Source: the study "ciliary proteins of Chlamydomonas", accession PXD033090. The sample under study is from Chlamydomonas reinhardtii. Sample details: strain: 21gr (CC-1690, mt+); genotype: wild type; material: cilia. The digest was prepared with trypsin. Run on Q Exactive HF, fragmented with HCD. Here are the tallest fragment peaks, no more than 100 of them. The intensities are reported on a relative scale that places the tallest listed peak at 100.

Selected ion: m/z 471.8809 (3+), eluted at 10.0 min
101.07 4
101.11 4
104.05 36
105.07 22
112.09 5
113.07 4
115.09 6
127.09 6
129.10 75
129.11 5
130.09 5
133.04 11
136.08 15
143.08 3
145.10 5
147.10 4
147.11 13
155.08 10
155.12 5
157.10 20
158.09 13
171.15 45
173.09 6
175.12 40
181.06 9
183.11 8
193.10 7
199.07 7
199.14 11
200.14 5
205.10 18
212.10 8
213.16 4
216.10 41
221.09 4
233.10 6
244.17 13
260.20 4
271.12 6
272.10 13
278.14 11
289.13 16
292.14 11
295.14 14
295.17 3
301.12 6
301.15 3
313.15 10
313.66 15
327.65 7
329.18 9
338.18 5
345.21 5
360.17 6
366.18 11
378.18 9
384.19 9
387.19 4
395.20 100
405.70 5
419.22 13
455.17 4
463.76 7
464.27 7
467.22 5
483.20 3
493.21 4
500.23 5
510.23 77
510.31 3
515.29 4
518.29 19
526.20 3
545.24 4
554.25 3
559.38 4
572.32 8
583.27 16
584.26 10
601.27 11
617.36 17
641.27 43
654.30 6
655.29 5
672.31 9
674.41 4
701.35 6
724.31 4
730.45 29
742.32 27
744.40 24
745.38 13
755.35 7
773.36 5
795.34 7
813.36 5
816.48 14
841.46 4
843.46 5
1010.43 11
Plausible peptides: {"KC(+57.02)PGGTATMDGYR": "secure, 99%"}
Molecular formula: C57H92N18O20S2
Calculated monoisotopic mass: 1412.6177 Da
Share of listed intensity explained: 56%
Backbone bonds with an ion: 9 of 12
Neutral mass: 1412.621 Da
Peak annotations: 395.20 -> y3, 510.23 -> y4, 641.27 -> y5, 216.10 -> int(GGT), 175.12 -> y1, 104.05 -> Imm-M, 742.32 -> y6, 205.10 -> int(TM-CO), 583.27 -> b6-H2O, 289.13 -> b2, 136.08 -> Imm-Y, 272.10 -> b2-NH3, 158.09 -> y1-NH3, 1010.43 -> y10-H2O, 601.27 -> b6, 133.04 -> Imm-C(cam), 292.14 -> b6-H2O²⁺, 584.26 -> b6-NH3, 313.15 -> int(PGGT), 155.08 -> int(PG), 672.31 -> b7, 384.19 -> int(PGGTA), 378.18 -> y3-NH3, 212.10 -> int(PGG), 327.65 -> b7-H2O²⁺, 755.35 -> b8-H2O, 193.10 -> int(GY-CO), 795.34 -> y7-H2O, 271.12 -> b2-H2O, 654.30 -> b7-H2O, 173.09 -> int(TA), 127.09 -> int(PG-CO), 233.10 -> int(TM), 112.09 -> Imm-R-NH3, 338.18 -> y2, 145.10 -> int(TA-CO), 500.23 -> b5, 813.36 -> y7, 773.36 -> b8, 129.11 -> Imm-R, 655.29 -> b7-NH3, 493.21 -> y4-NH3, 387.19 -> b8²⁺, 221.09 -> int(GY), 101.11 -> a1, 724.31 -> y6-H2O, 554.25 -> y11-H2O²⁺, 301.15 -> b6²⁺, 483.20 -> b5-NH3